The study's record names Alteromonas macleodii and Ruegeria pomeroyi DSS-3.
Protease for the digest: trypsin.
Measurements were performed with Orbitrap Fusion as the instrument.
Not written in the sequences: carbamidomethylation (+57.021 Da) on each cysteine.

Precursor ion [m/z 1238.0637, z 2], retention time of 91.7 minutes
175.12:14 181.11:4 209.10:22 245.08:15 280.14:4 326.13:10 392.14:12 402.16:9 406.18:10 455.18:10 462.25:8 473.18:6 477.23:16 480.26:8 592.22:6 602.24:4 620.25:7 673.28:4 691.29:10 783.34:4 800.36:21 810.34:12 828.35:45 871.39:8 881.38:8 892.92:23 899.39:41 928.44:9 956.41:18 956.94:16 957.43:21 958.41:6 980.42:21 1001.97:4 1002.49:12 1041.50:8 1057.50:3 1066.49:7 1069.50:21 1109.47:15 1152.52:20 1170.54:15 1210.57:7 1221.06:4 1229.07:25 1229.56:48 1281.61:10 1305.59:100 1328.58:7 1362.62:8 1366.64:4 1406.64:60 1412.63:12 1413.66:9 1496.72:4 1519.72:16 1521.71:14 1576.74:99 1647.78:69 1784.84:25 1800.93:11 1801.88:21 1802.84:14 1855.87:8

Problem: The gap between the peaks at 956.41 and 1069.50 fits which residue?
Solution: That is a gap of 113.09, so it matches leucine or isoleucine (L/I) (residue mass 113.08).

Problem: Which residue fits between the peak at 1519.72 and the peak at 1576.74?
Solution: They sit 57.02 apart, and that matches glycine (G) (residue mass 57.02).

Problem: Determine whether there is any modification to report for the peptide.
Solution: No, there is none to report.

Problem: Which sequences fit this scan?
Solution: EVDEFAHAGLTPVECETIACAR, almost certain

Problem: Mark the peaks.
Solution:
mz,ion
175.12,y1
406.18,y3
477.23,y4
980.42,y8
1109.47,y9
1305.59,y11
1406.64,y12
1519.72,y13
1576.74,y14
1647.78,y15
1784.84,y16
892.92,y16(2+)
1855.87,y17
928.44,y17(2+)
1001.97,y18(2+)
1066.49,y19(2+)
473.18,b4
620.25,b5
691.29,b6
828.35,b7
899.39,b8
956.41,b9
1069.50,b10
1170.54,b11
1366.64,b13
1057.50,y19-18(2+)
326.13,b3-18
455.18,b4-18
602.24,b5-18
673.28,b6-18
810.34,b7-18
881.38,b8-18
1152.52,b11-18
800.36,a7
871.39,a8
1041.50,a10
1229.07,prec-18(2+)
1229.56,prec-17(2+)
181.11,internal AH-28
209.10,internal AH
245.08,internal DE
280.14,internal AHA
392.14,internal DEF

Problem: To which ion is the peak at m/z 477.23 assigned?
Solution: Ion: y4. m/z: 477.23. Corresponds to the last 4 residues (ACAR), charge 1+.

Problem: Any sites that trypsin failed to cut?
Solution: None present.

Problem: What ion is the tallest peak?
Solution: m/z 1305.59 = y11; the last 11 residues (PVECETIACAR), charge 1+.